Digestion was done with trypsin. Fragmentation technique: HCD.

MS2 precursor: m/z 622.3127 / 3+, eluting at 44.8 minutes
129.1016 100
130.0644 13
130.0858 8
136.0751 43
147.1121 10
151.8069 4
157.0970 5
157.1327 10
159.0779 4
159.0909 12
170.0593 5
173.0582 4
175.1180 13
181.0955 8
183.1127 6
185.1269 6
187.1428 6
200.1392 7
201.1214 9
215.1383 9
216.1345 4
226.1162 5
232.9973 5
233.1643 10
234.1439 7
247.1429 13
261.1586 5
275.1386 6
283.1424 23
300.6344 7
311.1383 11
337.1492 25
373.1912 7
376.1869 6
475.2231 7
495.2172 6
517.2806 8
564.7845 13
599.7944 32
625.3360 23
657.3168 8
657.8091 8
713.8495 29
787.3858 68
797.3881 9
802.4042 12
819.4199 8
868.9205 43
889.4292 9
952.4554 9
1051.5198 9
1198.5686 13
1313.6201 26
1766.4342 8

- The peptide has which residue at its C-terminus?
  K, that is, lysine.

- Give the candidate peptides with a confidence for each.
  KYFIDFVARETTC[Carbamidomethyl]SK - 99%

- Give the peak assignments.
  * 129.10 = y1-H2O
* 787.39 = y13++
* 136.08 = immonium Y
* 868.92 = y14++
* 599.79 = y10++
* 713.85 = y12++
* 1313.62 = y11
* 283.14 = int(YF-CO)
* 1198.57 = y10
* 247.14 = int(FV)
* 311.14 = int(YF)
* 147.11 = y1
* 233.16 = int(FI-CO)
* 1051.52 = y9
* 797.39 = b6-NH3
* 952.46 = y8
* 657.32 = y11++
* 130.09 = y1-NH3
* 234.14 = y2
* 495.22 = y4
* 376.19 = int(FID)
* 275.14 = b2-NH3
* 261.16 = int(FI)
* 216.13 = y2-H2O

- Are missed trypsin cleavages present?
  2 altogether: after K1 and R9.

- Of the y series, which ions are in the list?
  y1, y2, y4, y8, y9, y10, y11, y12, y13 and y14.